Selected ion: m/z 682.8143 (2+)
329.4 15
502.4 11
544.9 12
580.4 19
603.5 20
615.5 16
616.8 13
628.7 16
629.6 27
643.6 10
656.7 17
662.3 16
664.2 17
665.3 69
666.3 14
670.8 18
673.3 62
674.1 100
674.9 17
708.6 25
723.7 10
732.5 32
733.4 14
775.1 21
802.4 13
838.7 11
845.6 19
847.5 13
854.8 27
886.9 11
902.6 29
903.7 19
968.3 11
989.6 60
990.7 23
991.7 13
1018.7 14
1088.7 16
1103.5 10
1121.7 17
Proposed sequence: EFVSGLEDEDPK - 99%
Modifications: none
Chemical formula: C59H89N13O24
Calculated monoisotopic mass: 1363.6143 Da
Precursor mass error: -0.2 ppm
Bonds covered: 7 of 11
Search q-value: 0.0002
Observed mass: 1363.614 Da
Residues whose order the peaks leave open: E1-F2, D8-D10, P11-K12
Peak labels: b5-H2O+ (502.4); y10++ (544.9); y5+ (603.5); b6-H2O+ (615.5); prec-H2O++ (674.1); y6+ (732.5); y6+ iso1 (733.4); y7+ (845.6); y8+ (902.6); y8+ iso1 (903.7); y9+ (989.6); y9+ iso1 (990.7); y10+ (1088.7); b10+ (1121.7)

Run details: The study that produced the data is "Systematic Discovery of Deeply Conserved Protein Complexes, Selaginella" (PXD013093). organism=Selaginella moellendorffii. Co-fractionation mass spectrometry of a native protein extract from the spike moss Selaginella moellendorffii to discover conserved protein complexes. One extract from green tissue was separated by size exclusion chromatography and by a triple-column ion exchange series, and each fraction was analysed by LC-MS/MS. Proteins were digested with trypsin. Instrument: Orbitrap Fusion Lumos. The fragment scans are low resolution (about ±0.5 m/z).